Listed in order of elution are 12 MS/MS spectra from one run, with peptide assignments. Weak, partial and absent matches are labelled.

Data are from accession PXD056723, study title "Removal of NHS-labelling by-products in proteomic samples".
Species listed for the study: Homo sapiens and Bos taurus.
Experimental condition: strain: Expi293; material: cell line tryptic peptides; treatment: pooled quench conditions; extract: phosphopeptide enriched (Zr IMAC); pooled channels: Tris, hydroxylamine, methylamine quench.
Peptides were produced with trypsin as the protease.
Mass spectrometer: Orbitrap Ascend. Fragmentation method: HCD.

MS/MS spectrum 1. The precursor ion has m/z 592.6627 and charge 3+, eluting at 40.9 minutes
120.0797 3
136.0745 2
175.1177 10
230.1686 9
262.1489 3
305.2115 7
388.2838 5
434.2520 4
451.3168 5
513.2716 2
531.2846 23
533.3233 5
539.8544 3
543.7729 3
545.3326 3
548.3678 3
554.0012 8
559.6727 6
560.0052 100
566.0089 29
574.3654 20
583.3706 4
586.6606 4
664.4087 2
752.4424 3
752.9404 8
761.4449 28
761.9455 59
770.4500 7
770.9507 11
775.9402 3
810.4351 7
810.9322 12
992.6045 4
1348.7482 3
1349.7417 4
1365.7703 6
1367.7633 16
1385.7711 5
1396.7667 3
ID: [TMTpro]-EVIK[TMTpro]S[Phospho]PTASR, firm, 99%
Elemental formula: C62[13C]14H133N16[15N]4O25P; Calculated mass: 1774.9839 Da
Identified fragments: {"175.1177": "y1", "262.1489": "y2", "305.2115": "whole tag", "434.2520": "b1", "513.2716": "y5-H2O", "531.2846": "y5", "533.3233": "b2", "539.8544": "b4++", "560.0052": "parent-H3PO4+++", "574.3654": "b5-H3PO4++", "586.6606": "parent-H2O+++", "752.4424": "b9-H3PO4++", "810.4351": "int(IK[TMTpro]S[Phospho]P)"}

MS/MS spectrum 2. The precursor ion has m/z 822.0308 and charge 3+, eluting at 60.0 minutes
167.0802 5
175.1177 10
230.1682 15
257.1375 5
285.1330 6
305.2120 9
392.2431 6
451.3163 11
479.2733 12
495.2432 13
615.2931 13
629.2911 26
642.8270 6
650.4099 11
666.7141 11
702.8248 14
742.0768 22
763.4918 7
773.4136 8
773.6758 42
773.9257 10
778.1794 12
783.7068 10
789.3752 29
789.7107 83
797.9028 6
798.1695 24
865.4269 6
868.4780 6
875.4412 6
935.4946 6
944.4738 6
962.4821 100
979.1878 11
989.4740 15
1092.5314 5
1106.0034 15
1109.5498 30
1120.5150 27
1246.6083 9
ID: [TMTpro]-SSPS[Phospho]TENMHFPSSISSQTR, tentative, 60%; else [TMTpro]-SSPST[Phospho]ENMHFPSSISSQTR, speculative, 25%; else [TMTpro]-SS[Phospho]PSTENMHFPSSISSQTR, speculative, 15%
The fragments leave the site open.
From protein: C-myc promoter-binding protein (DENND4A, Q7Z401); Species: Homo sapiens
Identified fragments, taking the likeliest candidate: {"175.1177": "y1", "257.1375": "int(HF-CO)", "285.1330": "int(HF)", "305.2120": "whole tag", "392.2431": "b1", "479.2733": "b2", "615.2931": "y11-NH3++", "629.2911": "b9-H3PO4++", "702.8248": "b10-H3PO4++", "789.3752": "parent-H3PO4+++", "865.4269": "y8", "875.4412": "b6-H3PO4", "944.4738": "y9-H2O", "962.4821": "y9", "989.4740": "b7-H3PO4", "1092.5314": "y10-NH3", "1109.5498": "y10", "1120.5150": "b8-H3PO4", "1246.6083": "y11"}

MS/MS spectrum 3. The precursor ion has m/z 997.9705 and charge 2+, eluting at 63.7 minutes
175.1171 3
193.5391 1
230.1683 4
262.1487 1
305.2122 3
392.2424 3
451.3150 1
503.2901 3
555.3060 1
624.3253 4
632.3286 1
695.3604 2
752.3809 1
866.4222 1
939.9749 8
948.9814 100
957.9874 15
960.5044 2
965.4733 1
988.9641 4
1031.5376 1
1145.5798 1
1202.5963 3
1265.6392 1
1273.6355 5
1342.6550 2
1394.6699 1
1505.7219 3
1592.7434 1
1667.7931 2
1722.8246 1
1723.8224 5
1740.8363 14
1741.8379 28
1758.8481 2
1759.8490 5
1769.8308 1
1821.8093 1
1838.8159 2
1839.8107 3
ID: [TMTpro]-SYS[Phospho]AGNASQLEQLSR, firm, 99%
Elemental formula: C74[13C]7H133N22[15N]2O32P; Calculated mass: 1993.9431 Da
Identified fragments: {"175.1171": "y1", "262.1487": "y2", "305.2122": "whole tag", "392.2424": "b1", "503.2901": "y4", "555.3060": "b2", "624.3253": "b3-H3PO4", "632.3286": "y5", "695.3604": "b4-H3PO4", "752.3809": "b5-H3PO4", "866.4222": "b6-H3PO4", "948.9814": "parent-H3PO4++", "960.5044": "y8", "988.9641": "parent-H2O++", "1031.5376": "y9", "1145.5798": "y10", "1202.5963": "y11", "1265.6392": "b10-H3PO4", "1273.6355": "y12", "1342.6550": "y13-H3PO4", "1394.6699": "b11-H3PO4", "1505.7219": "y14-H3PO4"}

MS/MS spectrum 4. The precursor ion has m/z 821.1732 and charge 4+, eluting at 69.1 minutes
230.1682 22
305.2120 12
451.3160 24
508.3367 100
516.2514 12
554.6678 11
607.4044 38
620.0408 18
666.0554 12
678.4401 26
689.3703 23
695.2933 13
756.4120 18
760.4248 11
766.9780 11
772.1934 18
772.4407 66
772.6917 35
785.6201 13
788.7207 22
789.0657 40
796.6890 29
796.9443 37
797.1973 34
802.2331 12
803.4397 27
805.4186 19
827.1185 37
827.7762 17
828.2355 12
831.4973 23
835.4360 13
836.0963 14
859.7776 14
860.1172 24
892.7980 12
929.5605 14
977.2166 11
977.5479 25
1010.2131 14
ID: [TMTpro]-K[TMTpro]FSK[TMTpro]EEPVS[Phospho]S[Phospho]GPEEAVGK[TMTpro], good, 90%
Elemental formula: C115[13C]28H235N25[15N]8O48P2; Calculated mass: 3280.7140 Da; From protein: Nucleolar protein 56 (NOP56, O00567); Species: Homo sapiens
Identified fragments: {"305.2120": "whole tag", "451.3160": "y1", "508.3367": "y2", "554.6678": "b6+++", "607.4044": "y3", "620.0408": "b8+++", "678.4401": "y4", "766.9780": "b5++", "796.6890": "parent-H3PO4++++", "796.9443": "parent-H3PO4++++ isotope", "797.1973": "parent-H3PO4++++ 2nd isotope", "831.4973": "b6++", "929.5605": "b8++"}

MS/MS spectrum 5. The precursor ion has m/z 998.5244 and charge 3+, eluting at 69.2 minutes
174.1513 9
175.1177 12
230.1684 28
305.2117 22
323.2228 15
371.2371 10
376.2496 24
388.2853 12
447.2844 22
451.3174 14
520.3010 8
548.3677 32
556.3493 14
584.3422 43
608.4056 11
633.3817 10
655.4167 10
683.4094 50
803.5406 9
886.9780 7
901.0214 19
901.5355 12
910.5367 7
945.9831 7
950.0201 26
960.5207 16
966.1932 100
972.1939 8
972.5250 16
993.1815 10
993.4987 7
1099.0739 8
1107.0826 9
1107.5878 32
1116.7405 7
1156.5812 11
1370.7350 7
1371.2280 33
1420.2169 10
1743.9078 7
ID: [TMTpro]-AAHVPENS[Phospho]DTEQDVLTVK[TMTpro]PVR, fair, 65%; else [TMTpro]-AAHVPENSDT[Phospho]EQDVLTVK[TMTpro]PVR, speculative, 25%
The fragments leave the site open.
From protein: Zinc finger protein 106 (ZNF106, Q9H2Y7); Species: Homo sapiens
Identified fragments, taking the likeliest candidate: {"175.1177": "y1", "305.2117": "whole tag", "371.2371": "y3", "376.2496": "b1", "447.2844": "b2", "556.3493": "a3", "584.3422": "b3", "608.4056": "y8++", "655.4167": "a4", "683.4094": "b4", "803.5406": "y4", "1107.0826": "y17-H3PO4++", "1116.7405": "y7"}

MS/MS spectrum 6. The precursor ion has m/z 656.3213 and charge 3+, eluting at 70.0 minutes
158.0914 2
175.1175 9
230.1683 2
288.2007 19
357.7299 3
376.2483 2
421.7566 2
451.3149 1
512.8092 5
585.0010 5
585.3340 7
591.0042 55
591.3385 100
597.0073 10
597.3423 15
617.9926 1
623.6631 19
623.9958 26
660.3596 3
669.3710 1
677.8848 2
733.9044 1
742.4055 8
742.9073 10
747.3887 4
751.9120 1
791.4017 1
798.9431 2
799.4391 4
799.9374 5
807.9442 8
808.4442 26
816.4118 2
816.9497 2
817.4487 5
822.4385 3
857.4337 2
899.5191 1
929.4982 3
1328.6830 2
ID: [TMTpro]-ALS[Phospho]RQLS[Phospho]SGVSEIR, good, 85%; else [TMTpro]-ALS[Phospho]RQLSS[Phospho]GVSEIR, speculative, 10%
The fragments leave the site open.
Elemental formula: C70[13C]7H138N22[15N]2O31P2; Calculated mass: 1965.9611 Da; From protein: Heat shock protein beta-1 (HSPB1, P04792); Species: Homo sapiens
Identified fragments, taking the likeliest candidate: {"158.0914": "y1-NH3", "175.1175": "y1", "288.2007": "y2", "357.7299": "b4-H3PO4++", "376.2483": "b1", "421.7566": "b5-H3PO4++", "585.3340": "y5-H2O", "623.6631": "parent-H3PO4+++", "623.9958": "parent-H3PO4+++ isotope", "660.3596": "y6", "747.3887": "y7", "791.4017": "b12-H3PO4++", "816.4118": "y8-H3PO4", "929.4982": "y9-H3PO4"}

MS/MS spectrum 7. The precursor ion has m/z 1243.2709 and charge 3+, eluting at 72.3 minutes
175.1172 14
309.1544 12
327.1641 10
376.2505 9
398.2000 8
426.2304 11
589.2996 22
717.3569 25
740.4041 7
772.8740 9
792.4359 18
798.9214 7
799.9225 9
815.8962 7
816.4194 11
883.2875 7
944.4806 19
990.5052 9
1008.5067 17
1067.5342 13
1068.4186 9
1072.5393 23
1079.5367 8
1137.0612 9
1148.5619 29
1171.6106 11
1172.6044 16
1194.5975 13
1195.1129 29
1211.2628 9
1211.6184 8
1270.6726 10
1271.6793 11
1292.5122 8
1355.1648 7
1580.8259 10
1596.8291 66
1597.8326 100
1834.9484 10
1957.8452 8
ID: [TMTpro]-ASETVSEAS[Phospho]PGSTASQTGVPTQVVQQVQGTQQR, fair, 80%
Identified fragments: {"175.1172": "y1", "309.1544": "int(PTQ-H2O)", "327.1641": "int(PTQ)", "376.2505": "b1", "426.2304": "int(VPTQ)", "589.2996": "y5", "717.3569": "y6", "792.4359": "b5", "798.9214": "y14++", "816.4194": "y7", "944.4806": "y8", "990.5052": "b7-H2O", "1008.5067": "b7", "1072.5393": "y9", "1079.5367": "b8", "1148.5619": "b9-H3PO4", "1171.6106": "y10", "1270.6726": "y11", "1271.6793": "y11 isotope", "1596.8291": "y14", "1597.8326": "y14 isotope", "1957.8452": "b17-H2O"}

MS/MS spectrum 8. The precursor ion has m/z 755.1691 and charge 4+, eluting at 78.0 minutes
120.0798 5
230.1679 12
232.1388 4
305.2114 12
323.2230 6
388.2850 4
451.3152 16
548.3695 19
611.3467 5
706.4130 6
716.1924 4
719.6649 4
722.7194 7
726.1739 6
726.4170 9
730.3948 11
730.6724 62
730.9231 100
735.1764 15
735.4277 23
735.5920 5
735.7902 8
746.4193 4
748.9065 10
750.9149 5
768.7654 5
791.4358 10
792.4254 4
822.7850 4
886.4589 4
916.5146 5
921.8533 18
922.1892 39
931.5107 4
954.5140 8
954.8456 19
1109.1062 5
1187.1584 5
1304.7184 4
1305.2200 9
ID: [TMTpro]-SRPFTVAASFQSTSVK[TMTpro]S[Phospho]PK[TMTpro], fair, 80%; else [TMTpro]-SRPFTVAASFQSTS[Phospho]VK[TMTpro]SPK[TMTpro], speculative, 5%
The fragments leave the site open.
From protein: LIM domain and actin-binding protein 1 (LIMA1, Q9UHB6); Species: Homo sapiens
Identified fragments, taking the likeliest candidate: {"120.0798": "F immonium", "305.2114": "whole tag", "451.3152": "y1", "548.3695": "y2", "611.3467": "b9++", "730.6724": "parent-H3PO4++++", "730.9231": "parent-H3PO4++++ isotope", "748.9065": "b11++", "750.9149": "parent-NH3++++", "792.4254": "b12++", "886.4589": "b14++", "1304.7184": "y18-H2O++", "1305.2200": "y18-H2O++ isotope"}

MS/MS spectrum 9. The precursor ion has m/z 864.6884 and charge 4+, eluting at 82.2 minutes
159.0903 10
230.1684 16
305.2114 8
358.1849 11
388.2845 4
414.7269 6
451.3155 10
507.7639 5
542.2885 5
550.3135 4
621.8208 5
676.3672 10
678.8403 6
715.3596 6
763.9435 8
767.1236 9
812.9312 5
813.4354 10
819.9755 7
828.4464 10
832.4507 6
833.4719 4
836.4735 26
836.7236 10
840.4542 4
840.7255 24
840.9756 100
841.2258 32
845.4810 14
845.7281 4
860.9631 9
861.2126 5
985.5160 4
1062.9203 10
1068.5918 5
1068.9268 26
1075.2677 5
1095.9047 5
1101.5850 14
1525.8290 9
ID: [TMTpro]-HGTDLWIDNMSSAVPNHS[Phospho]PEK[TMTpro]K[TMTpro], good, 90%
Elemental formula: C130[13C]21H239N34[15N]6O47PS; Calculated mass: 3454.7526 Da; From protein: ADP-ribosylation factor GTPase-activating protein 2 (ARFGAP2, Q8N6H7); Species: Homo sapiens
Identified fragments: {"159.0903": "W immonium", "305.2114": "whole tag", "358.1849": "b4++", "414.7269": "b5++", "451.3155": "y1", "507.7639": "b6++", "542.2885": "y8+++", "621.8208": "b8++", "678.8403": "b9++", "715.3596": "b4", "763.9435": "y8-H3PO4++", "812.9312": "y8++", "828.4464": "b5"}

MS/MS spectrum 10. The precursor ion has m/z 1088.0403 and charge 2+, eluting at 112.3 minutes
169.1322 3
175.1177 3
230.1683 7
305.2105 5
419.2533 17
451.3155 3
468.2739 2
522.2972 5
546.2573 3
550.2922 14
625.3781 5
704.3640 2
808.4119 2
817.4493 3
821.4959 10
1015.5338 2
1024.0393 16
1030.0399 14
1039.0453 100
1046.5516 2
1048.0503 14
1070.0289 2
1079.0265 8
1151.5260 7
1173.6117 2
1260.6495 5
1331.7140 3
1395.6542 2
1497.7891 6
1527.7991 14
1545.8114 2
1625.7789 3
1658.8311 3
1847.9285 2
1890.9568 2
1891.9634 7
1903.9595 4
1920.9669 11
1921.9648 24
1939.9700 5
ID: [TMTpro]-NMPGLSAATLASLGGTS[Phospho]SR, tentative, 40%; else [TMTpro]-NMPGLSAATLASLGGTSS[Phospho]R, speculative, 35%; else [TMTpro]-NMPGLSAATLASLGGT[Phospho]SSR, speculative, 15%; else [TMTpro]-NMPGLSAATLAS[Phospho]LGGTSSR, speculative, 5%
The fragments leave the site open.
From protein: Leucine-rich repeat flightless-interacting protein 1 (LRRFIP1, Q32MZ4); Species: Homo sapiens
Identified fragments, taking the likeliest candidate: {"175.1177": "y1", "305.2105": "whole tag", "419.2533": "b1", "522.2972": "a2", "546.2573": "y6-H3PO4", "550.2922": "b2", "704.3640": "b4", "817.4493": "b5", "1039.0453": "parent-H3PO4++", "1046.5516": "b8", "1079.0265": "parent-H2O++", "1173.6117": "y13-H3PO4", "1260.6495": "y14-H3PO4", "1331.7140": "b11", "1527.7991": "y17-H3PO4", "1625.7789": "y17", "1658.8311": "y18-H3PO4"}

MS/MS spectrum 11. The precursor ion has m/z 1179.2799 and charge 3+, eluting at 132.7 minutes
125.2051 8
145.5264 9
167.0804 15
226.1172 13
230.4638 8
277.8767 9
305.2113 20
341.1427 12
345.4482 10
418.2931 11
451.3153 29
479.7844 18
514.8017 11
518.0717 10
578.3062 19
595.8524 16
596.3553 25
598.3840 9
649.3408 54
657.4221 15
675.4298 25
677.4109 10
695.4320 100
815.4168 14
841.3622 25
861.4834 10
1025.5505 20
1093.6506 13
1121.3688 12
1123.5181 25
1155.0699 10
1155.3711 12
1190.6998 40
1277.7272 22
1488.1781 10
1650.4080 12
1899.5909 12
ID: [TMTpro]-DSAAPS[Phospho]PIPGADNLSADPVVSPPTSIPFK[TMTpro], good, 90%
Elemental formula: C143[13C]14H250N33[15N]4O52P; Calculated mass: 3534.8144 Da; From protein: FK506-binding protein 15 (FKBP15, Q5T1M5); Species: Homo sapiens
Identified fragments: {"226.1172": "int(PGA)", "305.2113": "whole tag", "341.1427": "int(PGAD)", "451.3153": "y1", "578.3062": "b3", "595.8524": "y8++", "598.3840": "y2", "649.3408": "b4", "695.4320": "y3", "815.4168": "b6-H3PO4", "1025.5505": "b8-H3PO4", "1093.6506": "y7", "1123.5181": "b8", "1190.6998": "y8", "1277.7272": "y9"}

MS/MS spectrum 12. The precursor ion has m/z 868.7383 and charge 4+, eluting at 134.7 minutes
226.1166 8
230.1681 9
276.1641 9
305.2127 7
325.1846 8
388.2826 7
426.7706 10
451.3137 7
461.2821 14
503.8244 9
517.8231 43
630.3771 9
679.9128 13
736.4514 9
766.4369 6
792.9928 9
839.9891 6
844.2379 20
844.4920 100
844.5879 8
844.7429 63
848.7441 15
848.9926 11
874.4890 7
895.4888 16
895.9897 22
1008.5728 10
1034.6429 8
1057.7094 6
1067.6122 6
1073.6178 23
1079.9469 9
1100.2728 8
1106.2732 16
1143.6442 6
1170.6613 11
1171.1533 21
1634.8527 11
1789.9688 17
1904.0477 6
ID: [TMTpro]-K[TMTpro]DS[Phospho]IPQVLLPEEEK[TMTpro]LIIEETR, good, 90%
Elemental formula: C134[13C]21H263N30[15N]6O49P; Calculated mass: 3470.9459 Da; From protein: Rho guanine nucleotide exchange factor 6 (ARHGEF6, Q15052); Species: Homo sapiens
Identified fragments: {"276.1641": "y2", "305.2127": "whole tag", "325.1846": "int(PQV)", "426.7706": "b2++", "461.2821": "b3-H3PO4++", "517.8231": "b4-H3PO4++", "630.3771": "b6-H3PO4++", "679.9128": "b7-H3PO4++", "736.4514": "b8-H3PO4++", "792.9928": "b9-H3PO4++", "844.2379": "parent-H3PO4++++", "895.4888": "y12++", "895.9897": "y12++ isotope", "1008.5728": "y14++", "1034.6429": "b4-H3PO4", "1170.6613": "y17++", "1171.1533": "y17++ isotope", "1789.9688": "y12"}